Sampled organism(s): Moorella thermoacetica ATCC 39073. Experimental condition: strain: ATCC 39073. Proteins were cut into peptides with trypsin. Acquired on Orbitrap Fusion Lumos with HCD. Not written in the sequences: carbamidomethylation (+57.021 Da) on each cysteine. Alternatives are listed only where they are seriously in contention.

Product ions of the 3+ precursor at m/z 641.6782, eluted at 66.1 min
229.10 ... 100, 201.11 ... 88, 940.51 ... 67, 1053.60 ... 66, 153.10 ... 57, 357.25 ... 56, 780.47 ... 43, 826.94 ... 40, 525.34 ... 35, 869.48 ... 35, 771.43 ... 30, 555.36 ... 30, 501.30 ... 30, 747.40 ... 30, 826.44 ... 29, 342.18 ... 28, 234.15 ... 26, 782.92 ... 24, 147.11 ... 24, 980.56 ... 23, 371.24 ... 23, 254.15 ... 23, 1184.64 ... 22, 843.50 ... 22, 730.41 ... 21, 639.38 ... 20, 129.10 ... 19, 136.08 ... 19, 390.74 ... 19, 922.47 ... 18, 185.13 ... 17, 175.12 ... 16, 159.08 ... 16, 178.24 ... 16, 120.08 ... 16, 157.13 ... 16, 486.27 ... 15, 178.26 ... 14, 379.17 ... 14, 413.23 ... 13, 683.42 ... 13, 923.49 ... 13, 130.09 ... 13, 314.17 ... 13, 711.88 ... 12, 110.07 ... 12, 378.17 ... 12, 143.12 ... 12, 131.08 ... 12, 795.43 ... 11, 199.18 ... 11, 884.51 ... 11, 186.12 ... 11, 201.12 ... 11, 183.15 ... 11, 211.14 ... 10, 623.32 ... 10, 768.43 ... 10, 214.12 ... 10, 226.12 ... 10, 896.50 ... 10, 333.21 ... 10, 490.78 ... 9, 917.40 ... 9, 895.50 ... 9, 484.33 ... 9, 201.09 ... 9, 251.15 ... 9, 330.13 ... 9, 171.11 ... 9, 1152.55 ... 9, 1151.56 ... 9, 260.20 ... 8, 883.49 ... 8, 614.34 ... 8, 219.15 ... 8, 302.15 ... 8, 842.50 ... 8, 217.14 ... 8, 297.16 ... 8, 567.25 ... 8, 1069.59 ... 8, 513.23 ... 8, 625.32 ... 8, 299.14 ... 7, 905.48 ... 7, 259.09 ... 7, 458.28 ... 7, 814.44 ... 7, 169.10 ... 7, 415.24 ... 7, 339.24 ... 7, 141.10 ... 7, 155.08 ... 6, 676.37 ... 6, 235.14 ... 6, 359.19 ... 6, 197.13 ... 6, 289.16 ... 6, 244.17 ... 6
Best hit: GTLSAAAEELHLTQPAVSK
Assignment confidence: secure, 99%
Molecular formula: C83H139N23O29
Explained intensity: 25%
Bond coverage: 13 of 18
Neutral mass: 1922.013 Da
Order taken from the database: G1-T2, E8-L10, T13-Q14, P15-A16
Ion assignments:
imm H	110.07
y1-H2O	129.10
y1-NH3	130.09
a2	131.08
y1	147.11
b2	159.08
int. AAA	214.12
y2	234.15
a3	244.17
b3-H2O	254.15
int. QPA	297.16
int. AEE	330.13
y3	333.21
b4	359.19
y9++	490.78
y5	501.30
y12++	676.37
y13++	711.88
y7	730.41
y14++	747.40
y15++	782.92
y16++	826.44
y16++ isotope	826.94
y8	843.50
y9	980.56